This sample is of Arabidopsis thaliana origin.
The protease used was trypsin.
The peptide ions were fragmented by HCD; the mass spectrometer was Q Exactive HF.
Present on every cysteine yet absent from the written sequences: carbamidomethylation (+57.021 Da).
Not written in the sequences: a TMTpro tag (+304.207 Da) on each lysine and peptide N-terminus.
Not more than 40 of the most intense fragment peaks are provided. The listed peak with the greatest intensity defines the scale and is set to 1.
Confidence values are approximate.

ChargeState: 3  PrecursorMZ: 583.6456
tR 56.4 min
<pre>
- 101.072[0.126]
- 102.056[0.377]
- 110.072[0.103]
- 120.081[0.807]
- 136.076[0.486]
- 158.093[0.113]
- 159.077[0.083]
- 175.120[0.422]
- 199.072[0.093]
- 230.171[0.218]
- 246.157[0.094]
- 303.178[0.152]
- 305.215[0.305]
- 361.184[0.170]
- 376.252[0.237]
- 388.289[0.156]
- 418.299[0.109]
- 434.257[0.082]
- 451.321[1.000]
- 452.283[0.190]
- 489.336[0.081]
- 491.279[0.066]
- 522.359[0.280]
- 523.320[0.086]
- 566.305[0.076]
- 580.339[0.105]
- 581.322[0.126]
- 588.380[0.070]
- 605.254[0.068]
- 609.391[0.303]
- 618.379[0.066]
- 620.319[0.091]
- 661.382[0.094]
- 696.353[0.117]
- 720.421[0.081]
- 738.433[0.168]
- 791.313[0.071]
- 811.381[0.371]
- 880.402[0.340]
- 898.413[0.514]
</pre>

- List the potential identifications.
  FEDDSIESAK, probability 99%

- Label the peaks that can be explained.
  102.056 imm E, 120.081 imm F, 159.077 internal SA, 305.215 whole tag, 451.321 y1, 452.283 b1, 522.359 y2, 581.322 b2, 609.391 y3, 696.353 b3, 720.421 y4-H2O, 738.433 y4, 811.381 b4, 880.402 b5-H2O, 898.413 b5

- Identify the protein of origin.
  Protein CDC73 homolog (CDC73, Q9LJ87), residues 365 to 374; it is shared, with other genes numbering 2.

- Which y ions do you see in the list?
  y1, y2, y3 and y4.

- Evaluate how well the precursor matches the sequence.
  The computed m/z is 583.6448; the error is therefore +1.4 ppm.

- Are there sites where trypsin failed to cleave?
  None present.